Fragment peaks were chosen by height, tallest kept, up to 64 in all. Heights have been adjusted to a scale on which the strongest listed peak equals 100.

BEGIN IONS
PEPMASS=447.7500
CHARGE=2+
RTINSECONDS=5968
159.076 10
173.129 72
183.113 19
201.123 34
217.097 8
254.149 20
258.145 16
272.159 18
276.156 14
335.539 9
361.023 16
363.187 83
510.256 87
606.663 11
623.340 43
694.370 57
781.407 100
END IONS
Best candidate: LSALFSEK
Confidence: almost certain
Competing matches: none close
Molecular formula: C41H67N9O13; Intensity explained: 93%; Cleavages seen: 6 of 7; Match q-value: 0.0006; Stretches of unproven order: E7-K8
Peak assignments: 276.156: y2, 363.187: y3, 510.256: y4, 623.340: y5, 694.370: y6, 781.407: y7, 201.123: b2, 272.159: b3, 258.145: y2-18, 183.113: b2-18, 254.149: b3-18, 173.129: a2, 159.076: internal-SA

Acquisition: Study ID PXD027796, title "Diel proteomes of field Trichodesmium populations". The protease here was trypsin. The peptides were measured on Q Exactive HF.